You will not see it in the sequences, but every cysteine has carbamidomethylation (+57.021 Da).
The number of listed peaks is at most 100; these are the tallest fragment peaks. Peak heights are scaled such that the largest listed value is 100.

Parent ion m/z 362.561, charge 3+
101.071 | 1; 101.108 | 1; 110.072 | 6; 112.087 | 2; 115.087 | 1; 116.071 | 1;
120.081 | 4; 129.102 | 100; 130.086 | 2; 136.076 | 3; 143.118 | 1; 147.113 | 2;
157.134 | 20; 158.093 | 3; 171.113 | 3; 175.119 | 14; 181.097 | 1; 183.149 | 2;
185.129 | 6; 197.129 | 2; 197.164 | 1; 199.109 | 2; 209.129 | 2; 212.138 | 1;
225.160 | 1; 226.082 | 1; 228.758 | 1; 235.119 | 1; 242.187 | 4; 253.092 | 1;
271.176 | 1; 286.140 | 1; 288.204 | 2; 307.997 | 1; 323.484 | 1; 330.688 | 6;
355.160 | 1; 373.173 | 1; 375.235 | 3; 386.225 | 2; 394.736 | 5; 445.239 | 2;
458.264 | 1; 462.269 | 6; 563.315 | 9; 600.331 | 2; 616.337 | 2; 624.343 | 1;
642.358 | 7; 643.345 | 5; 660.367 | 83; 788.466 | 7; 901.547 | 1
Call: IALKPTSSLR (confidence 99%)
Mods: none
Formula: C48H88N14O14
Bond coverage: 8 of 9
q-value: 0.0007
Measured neutral mass: 1084.661 Da
Stretches of unproven order: I1-A2
Labelled peaks: Imm-K (101.108) | Imm-R-NH3 (112.087) | a2 (157.134) | y1-NH3 (158.093) | int(PT-CO) (171.113) | y1 (175.119) | int(PT-H2O) (181.097) | b2 (185.129) | int(PT) (199.109) | int(LK) (242.187) | y2-NH3 (271.176) | int(PTS) (286.140) | y2 (288.204) | y6(2+) (330.688) | int(PTSS) (373.173) | y3 (375.235) | y7-NH3(2+) (386.225) | y7(2+) (394.736) | y4-NH3 (445.239) | y4 (462.269) | y5 (563.315) | y6-H2O (642.358) | y6-NH3 (643.345) | y6 (660.367) | y7 (788.466) | y8 (901.547)

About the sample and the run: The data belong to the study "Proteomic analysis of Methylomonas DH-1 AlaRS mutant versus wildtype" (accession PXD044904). The sample was sourced from Methylomonas sp. Experimental condition: strain: DH-1; material: cells; medium: nitrate mineral salts medium with 20% methane. Digestion protease: trypsin. Instrument used: Q Exactive Plus. Fragmentation used: HCD.